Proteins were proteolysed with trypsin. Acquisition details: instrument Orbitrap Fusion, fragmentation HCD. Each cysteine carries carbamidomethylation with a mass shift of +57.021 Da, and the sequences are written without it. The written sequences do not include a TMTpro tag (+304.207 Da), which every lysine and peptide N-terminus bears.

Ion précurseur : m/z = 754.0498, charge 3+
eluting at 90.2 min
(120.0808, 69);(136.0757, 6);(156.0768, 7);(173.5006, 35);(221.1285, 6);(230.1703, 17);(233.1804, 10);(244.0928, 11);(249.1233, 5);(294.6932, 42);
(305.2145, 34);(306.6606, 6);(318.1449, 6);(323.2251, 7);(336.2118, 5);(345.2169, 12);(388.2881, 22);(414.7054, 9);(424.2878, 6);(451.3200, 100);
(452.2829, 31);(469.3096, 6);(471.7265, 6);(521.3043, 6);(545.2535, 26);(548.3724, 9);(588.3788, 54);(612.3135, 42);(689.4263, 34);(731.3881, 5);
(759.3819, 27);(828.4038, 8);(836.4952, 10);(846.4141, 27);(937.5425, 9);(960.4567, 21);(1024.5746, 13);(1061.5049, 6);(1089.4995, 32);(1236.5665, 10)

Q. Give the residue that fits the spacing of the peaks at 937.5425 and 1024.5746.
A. The separation is 87.0321, consistent with serine (S) at residue mass 87.0320.

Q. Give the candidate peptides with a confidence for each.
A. {"FCFSNEFSTFTHK": 0.99}

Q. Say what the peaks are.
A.
451.3200 → y1
588.3788 → y2
294.6932 → y2++
689.4263 → y3
345.2169 → y3++
836.4952 → y4
937.5425 → y5
1024.5746 → y6
452.2829 → b1
612.3135 → b2
759.3819 → b3
846.4141 → b4
960.4567 → b5
1089.4995 → b6
1236.5665 → b7
336.2118 → y3-H2O++
828.4038 → b4-H2O
424.2878 → a1
731.3881 → a3
1061.5049 → a6
221.1285 → int(TF-CO)
244.0928 → int(NE)
249.1233 → int(TF)
120.0808 → imm F
305.2145 → intact tag

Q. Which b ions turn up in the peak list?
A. b1, b2, b3, b4, b5, b6 and b7.

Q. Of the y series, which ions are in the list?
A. y1, y2, y3, y4, y5 and y6.

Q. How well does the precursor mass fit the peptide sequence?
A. From the calculated m/z, 754.0499, an error of -0.2 ppm follows.

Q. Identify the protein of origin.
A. Transmembrane emp24 domain-containing protein 7 (Tmed7, D3ZTX0), residues 110 to 122 (not unique: other genes encoding it, 1).